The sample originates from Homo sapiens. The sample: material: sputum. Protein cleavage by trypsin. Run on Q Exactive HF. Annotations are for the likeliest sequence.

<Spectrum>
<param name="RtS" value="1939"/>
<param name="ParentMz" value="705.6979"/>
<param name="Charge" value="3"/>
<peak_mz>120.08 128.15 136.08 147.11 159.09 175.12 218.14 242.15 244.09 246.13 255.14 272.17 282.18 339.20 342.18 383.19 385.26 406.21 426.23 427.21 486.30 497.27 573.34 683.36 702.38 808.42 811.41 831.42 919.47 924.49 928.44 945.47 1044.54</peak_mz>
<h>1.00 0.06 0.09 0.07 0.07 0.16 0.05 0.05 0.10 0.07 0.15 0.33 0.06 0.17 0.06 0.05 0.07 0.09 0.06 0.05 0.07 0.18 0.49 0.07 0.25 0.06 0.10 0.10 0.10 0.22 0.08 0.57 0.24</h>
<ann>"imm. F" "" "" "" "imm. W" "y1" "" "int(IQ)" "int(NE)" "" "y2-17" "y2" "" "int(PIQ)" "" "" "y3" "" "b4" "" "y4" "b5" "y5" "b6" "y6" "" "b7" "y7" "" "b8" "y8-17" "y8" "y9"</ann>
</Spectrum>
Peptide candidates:
  SPIQAWQLFVNEESTIPR 99%
Modified residues: none
Chemical formula: C96H147N25O29
Calculated mass: 2114.0797 Da
Mass error: -3.7 ppm
Protein: Polymeric immunoglobulin receptor (PIGR, P01833)
Taxon: Homo sapiens
Neutral mass: 2114.072 Da
Peptide ends: one end was not made by the enzyme